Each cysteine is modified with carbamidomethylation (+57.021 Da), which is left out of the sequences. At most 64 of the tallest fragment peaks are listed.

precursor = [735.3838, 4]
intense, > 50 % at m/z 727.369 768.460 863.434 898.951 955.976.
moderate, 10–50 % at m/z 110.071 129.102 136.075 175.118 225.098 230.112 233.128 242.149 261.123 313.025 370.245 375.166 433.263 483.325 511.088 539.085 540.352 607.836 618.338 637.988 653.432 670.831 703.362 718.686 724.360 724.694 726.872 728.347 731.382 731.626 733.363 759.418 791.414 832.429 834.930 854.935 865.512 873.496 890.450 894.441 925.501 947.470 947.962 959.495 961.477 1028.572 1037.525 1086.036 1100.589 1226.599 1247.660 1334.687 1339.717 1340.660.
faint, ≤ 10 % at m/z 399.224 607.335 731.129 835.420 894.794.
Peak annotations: 175.118 y1, 618.338 y5, 733.363 y6, 832.429 y7, 961.477 y8, 1226.599 y10, 1340.660 y11, 670.831 y11 2+, 791.414 y13 2+, 834.930 y14 2+, 863.434 y15 2+, 898.951 y16 2+, 955.976 y17 2+, 1037.525 y18 2+, 1086.036 y19 2+, 724.360 y19 3+, 703.362 y25 4+, 370.245 b3, 483.325 b4, 540.352 b5, 653.432 b6, 768.460 b7, 865.512 b8, 433.263 b8 2+, 1028.572 b9, 607.335 b11 2+, 925.501 b17 2+, 854.935 y15-NH3 2+, 890.450 y16-NH3 2+, 947.470 y17-NH3 2+, 1339.717 b13-H2O, 731.129 precursor-NH3 4+, 233.128 int(PY-CO), 242.149 int(IQ), 261.123 int(PY), 375.166 int(PYN), 399.224 int(LGID), 110.071 immonium H, 136.075 immonium Y, 607.836 b11 2+ isotope, 724.694 y19 3+ isotope, 731.382 precursor-NH3 4+ isotope, 731.626 precursor-NH3 4+ 2nd isotope
Rank 1: KIQLGIDPYNAGSLKNHQEVDMNVVR - high
Modifications: none; Chemical formula: C127H208N38O40S; Precursor error: -2.4 ppm; Matched intensity: 69%; Cleavages seen: 20 of 25; Species: Homo sapiens

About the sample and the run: Species: Homo sapiens. Proteolysis was carried out with trypsin. Precursor fragmentation: HCD.